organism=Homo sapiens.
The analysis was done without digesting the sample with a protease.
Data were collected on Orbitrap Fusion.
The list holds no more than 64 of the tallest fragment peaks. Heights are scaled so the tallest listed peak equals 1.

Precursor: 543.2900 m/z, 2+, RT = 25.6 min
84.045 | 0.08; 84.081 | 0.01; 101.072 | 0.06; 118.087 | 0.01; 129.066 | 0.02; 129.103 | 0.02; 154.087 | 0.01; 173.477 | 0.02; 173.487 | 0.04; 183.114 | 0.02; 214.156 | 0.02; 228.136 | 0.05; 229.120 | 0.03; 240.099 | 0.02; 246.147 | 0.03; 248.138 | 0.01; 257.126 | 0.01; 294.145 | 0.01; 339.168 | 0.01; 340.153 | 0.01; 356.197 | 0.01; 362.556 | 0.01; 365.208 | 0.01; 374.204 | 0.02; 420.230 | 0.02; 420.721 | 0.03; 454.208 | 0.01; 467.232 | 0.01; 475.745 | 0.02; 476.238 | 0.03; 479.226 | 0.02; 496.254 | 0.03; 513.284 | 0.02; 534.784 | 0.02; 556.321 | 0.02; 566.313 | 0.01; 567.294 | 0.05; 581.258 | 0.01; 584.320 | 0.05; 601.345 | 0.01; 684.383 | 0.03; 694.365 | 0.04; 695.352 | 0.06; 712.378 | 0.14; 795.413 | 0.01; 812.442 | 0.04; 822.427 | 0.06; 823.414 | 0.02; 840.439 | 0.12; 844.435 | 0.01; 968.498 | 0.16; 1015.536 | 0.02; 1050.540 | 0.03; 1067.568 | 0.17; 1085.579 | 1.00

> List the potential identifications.
QLRDAQQQV
Probability: 99%
Other possibilities: none close

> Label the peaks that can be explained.
118.087: y1
246.147: y2
374.204: y3
844.435: y7
513.284: b4
584.320: b5
712.378: b6
840.439: b7
420.721: b7++
968.498: b8
228.136: y2-H2O
229.120: y2-NH3
356.197: y3-H2O
496.254: b4-NH3
248.138: b4-H2O++
566.313: b5-H2O
567.294: b5-NH3
694.365: b6-H2O
695.352: b6-NH3
822.427: b7-H2O
823.414: b7-NH3
475.745: b8-H2O++
476.238: b8-NH3++
101.072: a1
214.156: a2
556.321: a5
684.383: a6
812.442: a7
534.784: precursor-NH3++
1085.579: precursor
84.045: imm Q-NH3

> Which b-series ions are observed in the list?
b4, b5, b6, b7 and b8.